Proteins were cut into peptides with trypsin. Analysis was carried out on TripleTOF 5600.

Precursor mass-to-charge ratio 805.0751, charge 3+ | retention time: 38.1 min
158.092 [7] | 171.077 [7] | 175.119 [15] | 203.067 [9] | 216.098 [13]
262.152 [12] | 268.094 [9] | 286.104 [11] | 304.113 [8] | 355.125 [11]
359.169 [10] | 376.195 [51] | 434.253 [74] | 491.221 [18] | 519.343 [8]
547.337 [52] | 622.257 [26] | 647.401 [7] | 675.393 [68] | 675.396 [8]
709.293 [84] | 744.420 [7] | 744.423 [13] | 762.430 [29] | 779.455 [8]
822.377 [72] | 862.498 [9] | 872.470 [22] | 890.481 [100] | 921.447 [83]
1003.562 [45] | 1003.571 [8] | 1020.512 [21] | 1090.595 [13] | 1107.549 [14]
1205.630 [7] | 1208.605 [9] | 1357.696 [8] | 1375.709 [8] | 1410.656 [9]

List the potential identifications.
(itraq8)-ELQSQISDTSVVLSMDNSR
Estimated confidence: almost certain

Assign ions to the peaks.
158.092 → y1-NH3
175.119 → y1
203.067 → internal-SD
216.098 → internal-QS
262.152 → y2
286.104 → internal-SDT-H2O
304.113 → internal-SDT
359.169 → y3-NH3
376.195 → y3
434.253 → b1
491.221 → y4
519.343 → a2
547.337 → b2
622.257 → y5
647.401 → a3
675.396 → b3
709.293 → y6
744.420 → b4-H2O
762.430 → b4
822.377 → y7
862.498 → a5
872.470 → b5-H2O
890.481 → b5
921.447 → y8
1003.571 → b6
1020.512 → y9
1090.595 → b7
1107.549 → y10
1205.630 → b8
1208.605 → y11
1375.709 → b10-H2O
1410.656 → y13

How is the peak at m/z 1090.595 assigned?
The identity of the m/z 1090.595 peak is b7: the first 7 residues (ELQSQIS), charge 1+.

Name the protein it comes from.
Keratin, type II cytoskeletal 8 (KRT8, A0ABI8AMH6), residues 279 to 297; number of other genes with the same peptide: 1.

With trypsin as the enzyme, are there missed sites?
None.

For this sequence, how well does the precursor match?
Error -3.1 ppm vs. calculated m/z 805.0776.